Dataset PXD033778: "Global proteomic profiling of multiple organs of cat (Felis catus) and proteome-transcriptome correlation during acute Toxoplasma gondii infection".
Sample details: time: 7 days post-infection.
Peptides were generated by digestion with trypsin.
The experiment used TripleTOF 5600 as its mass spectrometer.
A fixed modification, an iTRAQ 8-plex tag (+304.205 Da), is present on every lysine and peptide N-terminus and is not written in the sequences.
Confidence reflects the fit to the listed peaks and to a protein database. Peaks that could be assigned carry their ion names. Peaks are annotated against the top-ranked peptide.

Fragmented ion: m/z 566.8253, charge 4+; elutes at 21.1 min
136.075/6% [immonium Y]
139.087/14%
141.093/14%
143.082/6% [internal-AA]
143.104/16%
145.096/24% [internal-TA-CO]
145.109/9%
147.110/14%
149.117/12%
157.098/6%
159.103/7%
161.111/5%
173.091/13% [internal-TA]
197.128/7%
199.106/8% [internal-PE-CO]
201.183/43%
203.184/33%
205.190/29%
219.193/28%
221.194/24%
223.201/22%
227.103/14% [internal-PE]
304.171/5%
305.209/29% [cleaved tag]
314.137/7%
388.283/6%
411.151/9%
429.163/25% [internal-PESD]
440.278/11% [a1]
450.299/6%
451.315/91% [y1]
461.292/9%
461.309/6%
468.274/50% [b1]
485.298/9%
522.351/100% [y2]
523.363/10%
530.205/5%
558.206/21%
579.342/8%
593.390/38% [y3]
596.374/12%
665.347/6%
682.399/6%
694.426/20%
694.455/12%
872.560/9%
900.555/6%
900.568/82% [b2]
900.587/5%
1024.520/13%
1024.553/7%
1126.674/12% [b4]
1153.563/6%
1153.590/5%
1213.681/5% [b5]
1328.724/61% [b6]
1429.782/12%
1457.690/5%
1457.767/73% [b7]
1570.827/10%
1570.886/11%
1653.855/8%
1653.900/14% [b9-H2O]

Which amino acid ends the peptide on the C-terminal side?
Lysine (K)

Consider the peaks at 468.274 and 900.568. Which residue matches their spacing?
It works out to 432.294, which fits lysine (K) with an iTRAQ 8-plex tag (residue mass 432.300).

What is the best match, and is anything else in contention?
YKPESDELTAAK, firm, 99%

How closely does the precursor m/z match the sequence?
The error is -4.7 ppm relative to the theoretical m/z of 566.8280.

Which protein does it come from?
Protein disulfide-isomerase (P4HB, A0ABI7YP54), residues 329 to 340.